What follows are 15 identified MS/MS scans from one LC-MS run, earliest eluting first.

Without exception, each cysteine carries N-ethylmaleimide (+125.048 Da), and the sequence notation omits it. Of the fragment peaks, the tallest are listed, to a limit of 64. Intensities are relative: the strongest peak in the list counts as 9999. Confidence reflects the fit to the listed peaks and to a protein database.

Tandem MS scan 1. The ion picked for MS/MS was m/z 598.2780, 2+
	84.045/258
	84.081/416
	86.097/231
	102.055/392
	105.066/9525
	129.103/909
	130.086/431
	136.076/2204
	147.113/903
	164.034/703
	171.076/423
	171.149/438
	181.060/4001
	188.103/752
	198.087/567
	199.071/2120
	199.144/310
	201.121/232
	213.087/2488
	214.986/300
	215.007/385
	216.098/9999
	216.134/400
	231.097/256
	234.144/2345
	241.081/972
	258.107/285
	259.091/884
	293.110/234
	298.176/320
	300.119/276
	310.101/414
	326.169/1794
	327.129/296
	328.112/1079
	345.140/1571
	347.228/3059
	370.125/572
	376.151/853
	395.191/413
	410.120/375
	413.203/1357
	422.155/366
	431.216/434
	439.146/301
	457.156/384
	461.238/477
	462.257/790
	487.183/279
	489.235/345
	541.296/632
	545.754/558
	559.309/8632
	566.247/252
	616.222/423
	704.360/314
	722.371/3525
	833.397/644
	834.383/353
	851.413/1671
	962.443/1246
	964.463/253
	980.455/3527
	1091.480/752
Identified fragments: 147.113 (y1 +K), 234.144 (y2 +S), 347.228 (y3 +L), 462.257 (y4 +D), 559.309 (y5 +P), 722.371 (y6 +Y), 851.413 (y7 +E), 980.455 (y8 +E), 216.098 (b2 +SQ), 345.140 (b3 +E), 129.103 (y1-H2O), 130.086 (y1-NH3), 216.134 (y2-H2O), 541.296 (y5-H2O), 704.360 (y6-H2O), 833.397 (y7-H2O), 834.383 (y7-NH3), 962.443 (y8-H2O), 1091.480 (y9-NH3), 545.754 (y9-H2O^2), 198.087 (b2-H2O), 199.071 (b2-NH3), 327.129 (b3-H2O), 328.112 (b3-NH3), 457.156 (b4-NH3), 188.103 (a2), 201.121 (internal LS), 213.087 (internal PD), 231.097 (internal EE-CO), 241.081 (internal EE-H2O), 258.107 (internal QE), 259.091 (internal EE), 293.110 (internal EY), 326.169 (internal PDL), 376.151 (internal YPD), 413.203 (internal PDLS), 422.155 (internal EEY), 489.235 (internal YPDL), 84.045 (immonium E-H2O), 84.081 (immonium K-NH3), 86.097 (immonium L/I), 102.055 (immonium E), 136.076 (immonium Y)
Top hit: SQEEYPDLSK
Estimated probability: 0.99

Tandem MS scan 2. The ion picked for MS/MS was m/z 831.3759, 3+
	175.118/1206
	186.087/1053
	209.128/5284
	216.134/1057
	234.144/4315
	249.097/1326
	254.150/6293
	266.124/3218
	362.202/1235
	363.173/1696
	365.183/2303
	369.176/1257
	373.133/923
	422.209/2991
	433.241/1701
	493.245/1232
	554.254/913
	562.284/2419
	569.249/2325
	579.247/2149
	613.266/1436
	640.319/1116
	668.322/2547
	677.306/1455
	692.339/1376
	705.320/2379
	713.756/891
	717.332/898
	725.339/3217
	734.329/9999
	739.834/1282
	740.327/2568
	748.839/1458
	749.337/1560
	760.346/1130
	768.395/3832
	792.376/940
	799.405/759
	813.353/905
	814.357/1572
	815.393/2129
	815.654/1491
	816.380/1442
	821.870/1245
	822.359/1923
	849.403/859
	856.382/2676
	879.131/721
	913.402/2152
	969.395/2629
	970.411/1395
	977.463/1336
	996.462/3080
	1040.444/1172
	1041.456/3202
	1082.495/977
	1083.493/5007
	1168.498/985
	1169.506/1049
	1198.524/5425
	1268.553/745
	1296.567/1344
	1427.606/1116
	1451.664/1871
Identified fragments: 234.144 (y2 +SK), 362.202 (y3 +Q), 433.241 (y4 +A), 562.284 (y5 +E), 677.306 (y6 +D), 734.329 (y7 +G), 996.462 (y9 +YV), 266.124 (b2 +HQ), 422.209 (b4 +GV), 216.134 (y2-H2O), 815.393 (y8-H2O), 816.380 (y8-NH3), 1169.506 (y21-NH3^2), 249.097 (b2-NH3), 822.359 (b8-H2O), 373.133 (internal GDEA)
Top hit: HQGVMVGMGQKDCYVGDEAQSK
Estimated probability: 0.90
Looks chimeric with: RYSGDFGADAQGAMSK, 2+, precursor 830.87. Ions: 365.183 (y3), 493.245 (y5), 579.247 (b5), 692.339 (y7), 1040.444 (b10), 1082.495 (y11), 1168.498 (b11), 1427.606 (b14)

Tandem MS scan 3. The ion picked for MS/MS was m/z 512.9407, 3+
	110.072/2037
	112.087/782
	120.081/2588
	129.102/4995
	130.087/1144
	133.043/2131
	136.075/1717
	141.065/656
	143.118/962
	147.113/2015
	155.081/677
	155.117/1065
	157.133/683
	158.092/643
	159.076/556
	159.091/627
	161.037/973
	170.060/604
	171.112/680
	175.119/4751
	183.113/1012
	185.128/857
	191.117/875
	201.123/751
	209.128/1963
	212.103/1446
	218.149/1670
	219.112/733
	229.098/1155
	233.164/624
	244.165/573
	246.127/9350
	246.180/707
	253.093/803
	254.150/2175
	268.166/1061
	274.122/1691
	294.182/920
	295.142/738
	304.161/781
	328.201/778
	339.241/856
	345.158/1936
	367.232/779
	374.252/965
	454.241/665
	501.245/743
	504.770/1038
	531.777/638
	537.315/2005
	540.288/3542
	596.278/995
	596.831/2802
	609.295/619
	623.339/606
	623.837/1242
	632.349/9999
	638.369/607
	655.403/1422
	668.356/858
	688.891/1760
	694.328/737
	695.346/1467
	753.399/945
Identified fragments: 175.119 (y1 +R), 374.252 (y3 +AK), 537.315 (y4 +Y), 668.356 (y5 +M), 158.092 (y1-NH3), 623.339 (b5-H2O), 609.295 (b10-NH3^2), 201.123 (a2), 110.072 (immonium H), 112.087 (immonium R-NH3), 120.081 (immonium F), 136.075 (immonium Y)
Top hit: LDHKFDLMYAKR
Estimated probability: 0.90

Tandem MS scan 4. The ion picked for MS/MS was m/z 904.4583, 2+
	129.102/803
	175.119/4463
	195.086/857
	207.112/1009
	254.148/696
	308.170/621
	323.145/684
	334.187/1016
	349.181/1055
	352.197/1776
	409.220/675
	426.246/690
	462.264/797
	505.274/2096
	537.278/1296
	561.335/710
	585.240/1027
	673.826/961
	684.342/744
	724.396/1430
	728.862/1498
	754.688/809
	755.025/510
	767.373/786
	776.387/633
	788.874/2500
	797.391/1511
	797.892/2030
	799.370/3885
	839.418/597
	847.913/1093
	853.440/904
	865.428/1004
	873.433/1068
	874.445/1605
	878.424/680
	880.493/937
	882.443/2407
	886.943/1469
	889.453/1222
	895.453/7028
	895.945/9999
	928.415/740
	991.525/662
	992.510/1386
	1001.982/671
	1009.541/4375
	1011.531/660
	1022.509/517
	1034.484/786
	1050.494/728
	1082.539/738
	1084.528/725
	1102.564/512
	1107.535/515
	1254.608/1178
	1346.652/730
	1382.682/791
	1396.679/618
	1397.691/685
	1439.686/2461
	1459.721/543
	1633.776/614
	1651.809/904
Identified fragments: 175.119 (y1 +R), 349.181 (y3 +SS), 462.264 (y4 +L), 561.335 (y5 +V), 724.396 (y6 +Y), 880.493 (y7 +R), 1009.541 (y8 +E), 505.274 (y8^2), 728.862 (y12^2), 797.391 (y13^2 +H), 847.913 (y14^2 +T), 352.197 (b3 +ITH), 409.220 (b4 +G), 537.278 (b5 +Q), 684.342 (b6 +F), 799.370 (b7 +D), 928.415 (b8 +E), 1084.528 (b9 +R), 1346.652 (b11 +YV), 673.826 (b11^2), 1459.721 (b12 +L), 1633.776 (b14 +SS), 991.525 (y8-H2O), 992.510 (y8-NH3), 1107.535 (y9-NH3), 1254.608 (y10-NH3), 1382.682 (y11-NH3), 1439.686 (y12-NH3), 788.874 (y13-NH3^2), 334.187 (b3-H2O), 895.453 (precursor-H2O^2), 895.945 (precursor-NH3^2), 195.086 (internal HG), 323.145 (internal HGQ), 797.892 (y13^2+i)
Top hit: ITHGQFDERYVLSSR
Estimated probability: 0.99

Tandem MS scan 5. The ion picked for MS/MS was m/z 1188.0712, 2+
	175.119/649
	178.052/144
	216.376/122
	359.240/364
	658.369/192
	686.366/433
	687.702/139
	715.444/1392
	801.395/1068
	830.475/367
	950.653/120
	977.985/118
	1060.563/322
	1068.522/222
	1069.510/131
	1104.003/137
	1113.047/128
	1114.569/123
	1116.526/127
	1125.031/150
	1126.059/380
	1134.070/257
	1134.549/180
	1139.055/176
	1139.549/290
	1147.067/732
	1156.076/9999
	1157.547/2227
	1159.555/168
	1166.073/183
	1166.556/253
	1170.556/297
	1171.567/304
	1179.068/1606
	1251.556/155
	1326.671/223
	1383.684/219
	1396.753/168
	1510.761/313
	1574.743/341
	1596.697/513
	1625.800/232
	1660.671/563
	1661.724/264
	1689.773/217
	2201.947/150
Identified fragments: 175.119 (y1 +R), 359.240 (y3 +AI), 715.444 (y6 +VKE), 830.475 (y7 +D), 1060.563 (y9 +TE), 1326.671 (y11 +HE), 1574.743 (y13 +TM(ox)), 1689.773 (y14 +D), 686.366 (b6), 801.395 (b7 +D), 1660.671 (b14), 1596.697 (b14-CH4SO), 658.369 (a6), 1156.076 (precursor-CH4SO^2), 1179.068 (precursor-H2O^2)
Top hit: LGLMRDDTM(ox)HETEDVKEAIR
Estimated probability: 0.90

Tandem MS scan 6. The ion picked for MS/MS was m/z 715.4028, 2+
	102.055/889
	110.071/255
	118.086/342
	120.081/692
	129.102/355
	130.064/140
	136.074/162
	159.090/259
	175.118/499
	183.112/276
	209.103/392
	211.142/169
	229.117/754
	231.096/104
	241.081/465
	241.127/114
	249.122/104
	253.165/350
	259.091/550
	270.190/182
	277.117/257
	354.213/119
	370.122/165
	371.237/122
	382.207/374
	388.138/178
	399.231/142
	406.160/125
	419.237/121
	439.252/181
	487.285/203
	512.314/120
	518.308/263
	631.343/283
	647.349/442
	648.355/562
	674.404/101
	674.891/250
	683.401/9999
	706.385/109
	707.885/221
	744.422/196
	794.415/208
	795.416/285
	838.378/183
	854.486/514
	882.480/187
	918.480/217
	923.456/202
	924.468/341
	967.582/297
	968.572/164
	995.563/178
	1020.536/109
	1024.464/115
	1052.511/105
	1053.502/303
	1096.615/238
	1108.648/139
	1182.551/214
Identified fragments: 175.118 (y1 +R), 918.480 (y7), 270.190 (b2 +LR), 399.231 (b3 +E), 512.314 (b4 +L), 882.480 (b7 +PSW), 995.563 (b8 +I), 1108.648 (b9 +L), 1096.615 (y9-CH4SO), 253.165 (b2-NH3), 382.207 (b3-NH3), 371.237 (a3), 854.486 (a7), 683.401 (precursor-CH4SO^2), 706.385 (precursor-H2O^2), 102.055 (immonium E), 159.090 (immonium W)
Top hit: LRELPSWILM(ox)R
Estimated probability: 0.90
Looks chimeric with: HAPLVEFEEEEV, 2+, precursor 714.34. Ions: 118.086 (y1), 209.103 (b2), 419.237 (b4), 518.308 (b5), 647.349 (b6), 794.415 (b7), 923.456 (b8)

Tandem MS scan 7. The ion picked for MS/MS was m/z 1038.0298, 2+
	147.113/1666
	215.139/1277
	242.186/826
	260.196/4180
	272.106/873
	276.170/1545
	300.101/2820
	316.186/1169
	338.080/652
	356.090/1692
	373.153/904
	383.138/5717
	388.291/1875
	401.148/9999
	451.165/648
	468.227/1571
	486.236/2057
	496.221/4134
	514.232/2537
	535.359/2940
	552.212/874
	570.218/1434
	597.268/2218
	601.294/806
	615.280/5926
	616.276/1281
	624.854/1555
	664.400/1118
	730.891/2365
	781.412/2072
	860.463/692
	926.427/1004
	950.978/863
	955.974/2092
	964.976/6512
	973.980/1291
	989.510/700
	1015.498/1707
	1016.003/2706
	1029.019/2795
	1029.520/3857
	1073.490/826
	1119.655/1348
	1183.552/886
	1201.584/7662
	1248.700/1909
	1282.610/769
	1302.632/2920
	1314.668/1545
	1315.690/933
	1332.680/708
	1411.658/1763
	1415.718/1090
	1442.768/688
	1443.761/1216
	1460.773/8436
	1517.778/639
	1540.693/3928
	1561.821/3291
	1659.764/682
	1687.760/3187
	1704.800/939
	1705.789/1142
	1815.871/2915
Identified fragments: 147.113 (y1 +K), 260.196 (y2 +L), 388.291 (y3 +K), 535.359 (y4 +F), 664.400 (y5 +E), 1119.655 (y9), 1248.700 (y10 +E), 624.854 (y10^2), 1460.773 (y12 +PD), 730.891 (y12^2), 1561.821 (y13 +T), 781.412 (y13^2), 300.101 (b2 +CA), 401.148 (b3 +T), 514.232 (b4 +I), 615.280 (b5 +T), 1282.610 (b11), 1411.658 (b12 +E), 1540.693 (b13 +E), 1687.760 (b14 +F), 1815.871 (b15 +K), 964.976 (b16^2 +L), 242.186 (y2-H2O), 1442.768 (y12-H2O), 383.138 (b3-H2O), 496.221 (b4-H2O), 597.268 (b5-H2O), 955.974 (b16-H2O^2), 272.106 (a2), 373.153 (a3), 486.236 (a4), 1659.764 (a14), 1029.019 (precursor-H2O^2), 1029.520 (precursor-NH3^2), 215.139 (internal TI), 276.170 (internal FK), 316.186 (internal TIT)
Top hit: CATITPDEARVEEFKLK
Estimated probability: 0.99

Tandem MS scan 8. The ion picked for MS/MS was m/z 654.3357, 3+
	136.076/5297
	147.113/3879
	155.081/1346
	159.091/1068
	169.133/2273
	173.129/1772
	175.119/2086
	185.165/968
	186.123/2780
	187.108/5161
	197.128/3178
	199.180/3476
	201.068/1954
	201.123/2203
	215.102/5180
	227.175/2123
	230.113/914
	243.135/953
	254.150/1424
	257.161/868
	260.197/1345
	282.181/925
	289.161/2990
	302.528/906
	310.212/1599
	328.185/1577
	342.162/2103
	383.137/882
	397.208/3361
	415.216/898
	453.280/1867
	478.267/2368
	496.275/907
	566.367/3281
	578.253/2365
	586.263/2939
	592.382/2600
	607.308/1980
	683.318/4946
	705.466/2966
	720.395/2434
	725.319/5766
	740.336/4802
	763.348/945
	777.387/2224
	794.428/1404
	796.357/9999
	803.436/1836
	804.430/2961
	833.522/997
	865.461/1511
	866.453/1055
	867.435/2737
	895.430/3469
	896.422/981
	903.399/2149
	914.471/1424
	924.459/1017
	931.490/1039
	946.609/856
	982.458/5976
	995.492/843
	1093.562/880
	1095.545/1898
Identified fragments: 147.113 (y1 +K), 260.197 (y2 +I), 478.267 (y4 +SM), 607.308 (y5 +E), 720.395 (y6 +L), 867.435 (y7 +M(ox)), 995.492 (y8 +Q), 257.161 (b3 +AGK), 453.280 (b5 +PV), 566.367 (b6 +I), 794.428 (b7 +C), 865.461 (b8 +A), 803.436 (y7-CH4SO), 931.490 (y8-CH4SO), 777.387 (b7-NH3)
Top hit: AGKPVICATQM(ox)LESMIK
Estimated probability: 0.99
Looks chimeric with: DVLSVAFSSDNR, 2+, precursor 655.33. Ions: 175.119 (y1), 215.102 (b2), 289.161 (y2), 328.185 (b3), 415.216 (b4), 578.253 (y5), 725.319 (y6), 796.357 (y7), 895.430 (y8), 982.458 (y9), 1095.545 (y10)

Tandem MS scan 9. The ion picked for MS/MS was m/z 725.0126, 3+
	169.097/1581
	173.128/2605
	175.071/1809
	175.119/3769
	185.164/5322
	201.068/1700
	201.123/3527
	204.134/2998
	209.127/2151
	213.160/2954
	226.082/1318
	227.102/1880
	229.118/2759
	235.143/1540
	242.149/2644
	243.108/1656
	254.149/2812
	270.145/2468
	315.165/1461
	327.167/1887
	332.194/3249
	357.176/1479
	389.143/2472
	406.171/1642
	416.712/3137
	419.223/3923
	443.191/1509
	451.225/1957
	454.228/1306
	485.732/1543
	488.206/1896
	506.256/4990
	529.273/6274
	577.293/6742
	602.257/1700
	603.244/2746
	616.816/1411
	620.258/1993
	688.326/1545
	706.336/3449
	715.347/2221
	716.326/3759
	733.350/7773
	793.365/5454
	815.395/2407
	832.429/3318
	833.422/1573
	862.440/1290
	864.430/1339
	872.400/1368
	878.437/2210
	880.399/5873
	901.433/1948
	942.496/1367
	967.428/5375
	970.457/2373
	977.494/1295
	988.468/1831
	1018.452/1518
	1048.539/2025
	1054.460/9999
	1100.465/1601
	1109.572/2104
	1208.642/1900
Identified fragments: 204.134 (y2 +GK), 332.194 (y3 +Q), 419.223 (y4 +S), 506.256 (y5 +S), 577.293 (y6 +A), 706.336 (y7 +E), 793.365 (y8 +S), 880.399 (y9 +S), 967.428 (y10 +S), 1054.460 (y11 +S), 243.108 (b2 +QN), 406.171 (b3 +Y), 733.350 (b6 +VDL), 315.165 (y3-NH3), 688.326 (y7-H2O), 226.082 (b2-NH3), 389.143 (b3-NH3), 602.257 (b5-H2O), 603.244 (b5-NH3), 715.347 (b6-H2O), 716.326 (b6-NH3), 815.395 (b7-NH3), 901.433 (b8-H2O), 988.468 (b9-H2O), 173.128 (internal SL-CO), 175.071 (internal SS), 185.164 (internal LV-CO), 201.123 (internal SL), 213.160 (internal LV), 229.118 (internal DL)
Top hit: QNYVDLVSSLSSSSEASSQGK
Estimated probability: 0.99

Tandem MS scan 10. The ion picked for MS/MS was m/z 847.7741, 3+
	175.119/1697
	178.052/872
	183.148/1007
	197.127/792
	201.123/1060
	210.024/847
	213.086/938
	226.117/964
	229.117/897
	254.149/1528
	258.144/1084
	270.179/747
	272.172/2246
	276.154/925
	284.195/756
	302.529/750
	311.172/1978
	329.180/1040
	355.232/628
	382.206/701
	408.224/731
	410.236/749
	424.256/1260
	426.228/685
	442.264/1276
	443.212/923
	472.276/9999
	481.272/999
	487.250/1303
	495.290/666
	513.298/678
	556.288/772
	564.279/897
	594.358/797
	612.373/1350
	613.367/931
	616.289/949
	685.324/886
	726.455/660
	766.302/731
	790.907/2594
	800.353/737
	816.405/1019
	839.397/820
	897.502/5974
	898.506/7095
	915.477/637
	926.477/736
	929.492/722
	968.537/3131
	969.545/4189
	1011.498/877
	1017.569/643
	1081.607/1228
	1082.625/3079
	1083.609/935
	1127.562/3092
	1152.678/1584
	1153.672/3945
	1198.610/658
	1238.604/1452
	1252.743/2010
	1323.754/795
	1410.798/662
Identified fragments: 487.250 (y5), 616.289 (y6 +E), 816.405 (y8 +SI), 915.477 (y9 +V), 1127.562 (y11 +PD), 564.279 (y11^2), 1198.610 (y12 +A), 443.212 (b4), 556.288 (b5 +I), 929.492 (b9)
Top hit: VDIDISGTKVEVSAPDVSIEGPEGK
Estimated probability: 0.90
Looks chimeric with: GLLSAVALAPQTVPVEK, 2+, precursor 847.00. Ions: 276.154 (y2), 284.195 (b3), 442.264 (b5), 472.276 (y4), 612.373 (b7), 897.502 (y8), 968.537 (y9)

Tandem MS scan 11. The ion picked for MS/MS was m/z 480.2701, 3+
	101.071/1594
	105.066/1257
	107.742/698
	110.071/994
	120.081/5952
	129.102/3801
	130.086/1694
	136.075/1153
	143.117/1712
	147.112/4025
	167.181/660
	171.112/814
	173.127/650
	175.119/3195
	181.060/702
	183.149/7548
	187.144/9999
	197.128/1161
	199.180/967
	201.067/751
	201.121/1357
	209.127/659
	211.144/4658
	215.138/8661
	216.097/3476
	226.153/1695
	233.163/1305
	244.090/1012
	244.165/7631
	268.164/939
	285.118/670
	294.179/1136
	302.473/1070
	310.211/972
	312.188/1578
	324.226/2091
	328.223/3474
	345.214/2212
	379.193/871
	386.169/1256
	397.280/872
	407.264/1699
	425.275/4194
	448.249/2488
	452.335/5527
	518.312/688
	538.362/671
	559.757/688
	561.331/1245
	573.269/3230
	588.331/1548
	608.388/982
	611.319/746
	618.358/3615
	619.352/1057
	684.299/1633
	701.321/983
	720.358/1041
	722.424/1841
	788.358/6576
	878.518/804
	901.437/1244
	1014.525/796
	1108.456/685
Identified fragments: 147.112 (y1 +K), 244.165 (y2 +P), 345.214 (y3 +T), 573.269 (y4 +C), 701.321 (y5 +Q), 788.358 (y6 +S), 901.437 (y7 +I), 1014.525 (y8 +L), 215.138 (b2 +TI), 328.223 (b3 +I), 425.275 (b4 +P), 538.362 (b5 +L), 129.102 (y1-H2O), 130.086 (y1-NH3), 226.153 (y2-H2O), 684.299 (y5-NH3), 386.169 (y6-NH3^2), 197.128 (b2-H2O), 310.211 (b3-H2O), 407.264 (b4-H2O), 187.144 (a2), 397.280 (a4), 173.127 (internal IS-CO), 183.149 (internal IP-CO), 201.121 (internal IS), 211.144 (internal IP), 216.097 (internal SQ), 324.226 (internal IIP), 101.071 (immonium Q)
Top hit: TIIPLISQCTPK
Estimated probability: 0.99

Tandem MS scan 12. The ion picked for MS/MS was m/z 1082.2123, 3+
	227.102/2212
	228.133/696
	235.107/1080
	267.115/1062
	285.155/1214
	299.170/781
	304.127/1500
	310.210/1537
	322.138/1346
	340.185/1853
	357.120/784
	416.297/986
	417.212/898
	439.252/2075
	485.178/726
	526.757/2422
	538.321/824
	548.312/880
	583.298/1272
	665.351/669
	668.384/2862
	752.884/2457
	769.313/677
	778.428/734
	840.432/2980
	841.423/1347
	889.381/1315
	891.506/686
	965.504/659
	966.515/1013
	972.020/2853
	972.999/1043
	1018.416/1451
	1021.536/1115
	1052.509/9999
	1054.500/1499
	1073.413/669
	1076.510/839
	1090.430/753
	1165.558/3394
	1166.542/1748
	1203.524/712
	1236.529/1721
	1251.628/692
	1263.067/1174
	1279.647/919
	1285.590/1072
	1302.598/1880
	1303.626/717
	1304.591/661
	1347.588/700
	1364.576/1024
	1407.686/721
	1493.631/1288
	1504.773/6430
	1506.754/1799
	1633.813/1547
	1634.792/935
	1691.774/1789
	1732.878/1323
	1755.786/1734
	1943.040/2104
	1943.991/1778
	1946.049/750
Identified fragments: 416.297 (y3 +LKR), 668.384 (y5 +HD), 840.432 (y7 +GD), 1052.509 (y9 +PD), 526.757 (y9^2), 583.298 (y10^2 +L), 1504.773 (y13 +PEI), 752.884 (y13^2), 1633.813 (y14 +E), 1732.878 (y15 +V), 1943.040 (y17 +PI), 972.020 (y17^2), 1021.536 (y18^2 +V), 235.107 (b2 +YA), 322.138 (b3 +S), 1203.524 (b10), 1302.598 (b11 +V), 304.127 (b3-H2O), 417.212 (b4-H2O), 1285.590 (b11-NH3), 227.102 (internal EP), 285.155 (internal NGI), 310.210 (internal IVP), 340.185 (internal PEI), 357.120 (internal CQ), 439.252 (internal PIVE), 485.178 (internal CQQ), 665.351 (internal PIVEPE)
Top hit: YASICQQNGIVPIVEPEILPDGDHDLKR
Estimated probability: 0.90

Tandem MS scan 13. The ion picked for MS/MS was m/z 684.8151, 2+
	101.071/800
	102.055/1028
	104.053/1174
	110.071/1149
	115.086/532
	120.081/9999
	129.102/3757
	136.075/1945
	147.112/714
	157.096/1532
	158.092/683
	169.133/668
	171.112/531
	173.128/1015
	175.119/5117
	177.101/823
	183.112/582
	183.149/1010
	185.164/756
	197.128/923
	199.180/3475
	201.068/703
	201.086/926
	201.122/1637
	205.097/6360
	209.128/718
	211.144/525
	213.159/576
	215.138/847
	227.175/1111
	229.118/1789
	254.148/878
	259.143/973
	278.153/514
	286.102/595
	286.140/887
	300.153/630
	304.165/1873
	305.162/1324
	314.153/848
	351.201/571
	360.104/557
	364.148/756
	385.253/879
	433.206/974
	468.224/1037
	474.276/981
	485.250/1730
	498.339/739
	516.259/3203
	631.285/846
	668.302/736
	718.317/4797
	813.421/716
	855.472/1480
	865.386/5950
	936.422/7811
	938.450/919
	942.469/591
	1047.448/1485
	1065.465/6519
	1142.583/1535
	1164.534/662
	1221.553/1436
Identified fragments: 175.119 (y1 +R), 516.259 (y3 +CL), 631.285 (y4 +D), 718.317 (y5 +S), 865.386 (y6 +F), 936.422 (y7 +A), 1065.465 (y8 +E), 1164.534 (y9 +V), 1221.553 (y10 +G), 205.097 (b2 +FG), 304.165 (b3 +V), 433.206 (b4 +E), 158.092 (y1-NH3), 1047.448 (y8-H2O), 177.101 (a2), 129.102 (internal GV-CO), 157.096 (internal GV), 201.086 (internal EA), 201.122 (internal VE-CO), 229.118 (internal VE), 286.140 (internal GVE), 300.153 (internal VEA), 102.055 (immonium E), 120.081 (immonium F)
Top hit: FGVEAFSDCLR
Estimated probability: 0.99

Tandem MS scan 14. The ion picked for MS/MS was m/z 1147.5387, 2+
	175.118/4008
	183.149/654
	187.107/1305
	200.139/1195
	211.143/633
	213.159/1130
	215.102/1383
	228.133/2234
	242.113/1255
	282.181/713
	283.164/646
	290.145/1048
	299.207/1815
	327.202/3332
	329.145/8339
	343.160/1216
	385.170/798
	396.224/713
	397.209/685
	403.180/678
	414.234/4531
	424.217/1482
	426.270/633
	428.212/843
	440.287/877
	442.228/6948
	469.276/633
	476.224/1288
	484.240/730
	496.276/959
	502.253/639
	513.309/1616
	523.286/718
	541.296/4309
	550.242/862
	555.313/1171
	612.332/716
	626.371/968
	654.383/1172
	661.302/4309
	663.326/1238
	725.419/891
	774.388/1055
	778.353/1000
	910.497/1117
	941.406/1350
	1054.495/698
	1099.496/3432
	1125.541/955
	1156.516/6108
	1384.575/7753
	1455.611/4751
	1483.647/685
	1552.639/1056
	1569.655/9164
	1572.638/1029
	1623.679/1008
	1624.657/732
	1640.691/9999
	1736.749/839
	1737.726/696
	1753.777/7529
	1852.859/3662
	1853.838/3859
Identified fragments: 175.118 (y1 +R), 290.145 (y2 +D), 476.224 (y3 +W), 661.302 (y5 +GQ), 774.388 (y6 +I), 1099.496 (y8 +PC), 1156.516 (y9 +G), 1384.575 (y10 +C), 1455.611 (y11 +A), 1569.655 (y12 +N), 1640.691 (y13 +A), 1753.777 (y14 +L), 1852.859 (y15 +V), 215.102 (b2 +DV), 329.145 (b4 +GG), 442.228 (b5 +I), 541.296 (b6 +V), 654.383 (b7 +L), 725.419 (b8 +A), 910.497 (b10 +NA), 1552.639 (y12-NH3), 1736.749 (y14-NH3), 424.217 (b5-H2O), 523.286 (b6-H2O), 187.107 (a2), 414.234 (a5), 213.159 (internal IV), 228.133 (internal GGI), 327.202 (internal VGGI)
Top hit: DVGGIVLANACGPCIGQWDR
Estimated probability: 0.99

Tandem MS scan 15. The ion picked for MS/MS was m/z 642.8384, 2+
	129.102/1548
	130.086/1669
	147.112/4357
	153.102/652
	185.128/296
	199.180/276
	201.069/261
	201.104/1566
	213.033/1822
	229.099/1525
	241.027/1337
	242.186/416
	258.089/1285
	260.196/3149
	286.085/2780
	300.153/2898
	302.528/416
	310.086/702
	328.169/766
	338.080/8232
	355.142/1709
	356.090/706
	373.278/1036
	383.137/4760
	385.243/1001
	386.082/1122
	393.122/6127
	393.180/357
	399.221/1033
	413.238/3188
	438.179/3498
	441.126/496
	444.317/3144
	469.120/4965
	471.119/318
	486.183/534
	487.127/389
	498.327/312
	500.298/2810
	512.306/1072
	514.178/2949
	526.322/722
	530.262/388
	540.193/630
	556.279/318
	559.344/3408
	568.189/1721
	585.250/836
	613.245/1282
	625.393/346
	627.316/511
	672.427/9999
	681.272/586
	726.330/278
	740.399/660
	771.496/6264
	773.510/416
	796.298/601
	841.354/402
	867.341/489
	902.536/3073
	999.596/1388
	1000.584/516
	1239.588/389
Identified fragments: 147.112 (y1 +K), 260.196 (y2 +I), 373.278 (y3 +L), 444.317 (y4 +A), 559.344 (y5 +D), 672.427 (y6 +L), 771.496 (y7 +V), 902.536 (y8 +M), 999.596 (y9 +P), 500.298 (y9^2), 286.085 (b2 +CG), 383.137 (b3 +P), 514.178 (b4 +M), 613.245 (b5 +V), 726.330 (b6 +L), 841.354 (b7 +D), 129.102 (y1-H2O), 130.086 (y1-NH3), 242.186 (y2-H2O), 201.069 (a1), 258.089 (a2), 355.142 (a3), 486.183 (a4), 585.250 (a5), 185.128 (internal AL), 201.104 (internal PM-CO), 229.099 (internal PM), 300.153 (internal LDA), 328.169 (internal PMV), 399.221 (internal VLDA), 413.238 (internal LDAL), 556.279 (internal PMVLD), 627.316 (internal PMVLDA)
Top hit: CGPMVLDALIK
Estimated probability: 0.99

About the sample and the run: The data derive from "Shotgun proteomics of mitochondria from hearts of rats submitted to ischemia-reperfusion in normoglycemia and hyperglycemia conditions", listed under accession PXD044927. The sample was obtained from Rattus norvegicus. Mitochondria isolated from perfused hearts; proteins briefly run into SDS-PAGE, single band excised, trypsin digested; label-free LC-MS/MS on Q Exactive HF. Recorded for this sample: material: cardiac mitochondria; treatment: ex vivo ischemia-reperfusion; medium: hyperglycemic Krebs-Henseleit buffer. Enzyme: trypsin. The instrument was Q Exactive HF.